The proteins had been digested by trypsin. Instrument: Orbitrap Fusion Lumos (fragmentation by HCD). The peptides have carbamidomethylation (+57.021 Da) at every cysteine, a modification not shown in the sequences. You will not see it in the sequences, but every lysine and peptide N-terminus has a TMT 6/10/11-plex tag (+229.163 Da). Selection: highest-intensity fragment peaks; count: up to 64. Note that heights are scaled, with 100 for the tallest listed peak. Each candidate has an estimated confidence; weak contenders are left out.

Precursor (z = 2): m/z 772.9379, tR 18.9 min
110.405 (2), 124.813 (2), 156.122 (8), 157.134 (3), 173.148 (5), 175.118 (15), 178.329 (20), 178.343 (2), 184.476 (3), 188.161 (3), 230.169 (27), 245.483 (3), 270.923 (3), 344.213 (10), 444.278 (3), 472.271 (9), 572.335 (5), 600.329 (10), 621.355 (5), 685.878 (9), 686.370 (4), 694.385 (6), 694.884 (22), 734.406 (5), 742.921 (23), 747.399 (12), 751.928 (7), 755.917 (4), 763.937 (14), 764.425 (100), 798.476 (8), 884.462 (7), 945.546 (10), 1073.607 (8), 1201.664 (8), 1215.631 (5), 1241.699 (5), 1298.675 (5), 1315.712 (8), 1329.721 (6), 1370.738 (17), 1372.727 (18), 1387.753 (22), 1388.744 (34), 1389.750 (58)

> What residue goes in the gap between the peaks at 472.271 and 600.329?
The spacing of 128.058 matches glutamine (Q), whose residue mass is 128.059.

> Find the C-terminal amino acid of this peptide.
Arginine, written R.

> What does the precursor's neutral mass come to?
The m/z less the proton mass (1.00728), all multiplied by 2, is 1543.861 Da.

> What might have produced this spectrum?
NQQFHKER
Estimated confidence: 99%

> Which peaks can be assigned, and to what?
764.425: prec-NH3^2, 230.169: intact tag, 1370.738: b7, 175.118: y1, 763.937: prec-H2O^2, 747.399: b4, 344.213: b1, 600.329: b3, 945.546: y5, 472.271: b2, 685.878: b7^2, 1201.664: y7, 798.476: y4, 1073.607: y6, 884.462: b5, 1241.699: b6, 572.335: a3, 621.355: b6^2, 444.278: a2

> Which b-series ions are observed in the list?
b1, b2, b3, b4, b5, b6 and b7.

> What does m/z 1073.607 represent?
m/z 1073.607, ion y6, the last 6 residues (QFHKER), charge 1+.

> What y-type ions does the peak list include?
y1, y4, y5, y6 and y7.

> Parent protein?
Non-POU domain-containing octamer-binding protein (NONO, Q15233), residues 244 to 251.